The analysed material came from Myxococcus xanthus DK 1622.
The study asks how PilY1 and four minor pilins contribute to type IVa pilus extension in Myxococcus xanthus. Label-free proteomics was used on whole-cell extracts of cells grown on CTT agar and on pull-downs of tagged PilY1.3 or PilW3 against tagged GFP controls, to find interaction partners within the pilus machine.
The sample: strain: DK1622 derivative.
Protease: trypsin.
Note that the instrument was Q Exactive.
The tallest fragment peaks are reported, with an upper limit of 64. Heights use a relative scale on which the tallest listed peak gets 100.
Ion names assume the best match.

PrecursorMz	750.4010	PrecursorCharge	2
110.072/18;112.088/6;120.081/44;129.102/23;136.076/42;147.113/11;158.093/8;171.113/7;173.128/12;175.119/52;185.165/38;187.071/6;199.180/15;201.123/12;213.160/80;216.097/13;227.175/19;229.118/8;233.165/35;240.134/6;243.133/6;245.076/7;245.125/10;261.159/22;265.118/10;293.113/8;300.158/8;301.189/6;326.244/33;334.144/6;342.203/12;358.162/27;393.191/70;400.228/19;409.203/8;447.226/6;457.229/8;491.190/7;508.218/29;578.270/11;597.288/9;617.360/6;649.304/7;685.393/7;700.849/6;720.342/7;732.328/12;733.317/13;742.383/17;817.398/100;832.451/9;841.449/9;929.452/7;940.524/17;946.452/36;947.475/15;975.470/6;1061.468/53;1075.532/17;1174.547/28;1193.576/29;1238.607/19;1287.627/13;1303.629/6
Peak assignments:
817.398 y_8
213.160 b_2
1061.468 y_10
175.119 y_1
185.165 a_2
326.244 b_3
1174.547 y_11
358.162 int. LDE
1287.627 y_12
342.203 int. LLD
578.270 y_5
409.203 y_8(2+)
158.093 y_1-NH3
720.342 y_7
649.304 y_6
112.088 R-NH3 immonium
240.134 int. PAA
Putative IDs:
#1 VLLLDEPAAGMNTR (99%)
Mods: none
Theoretical neutral mass: 1498.7814 Da
Precursor error: +4.1 ppm
Intensity explained: 40%
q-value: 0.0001
Taxon: Myxococcus xanthus
Measured neutral mass: 1498.787 Da
Residues the ladder does not order: V1-L2, D5-E6, G10-T13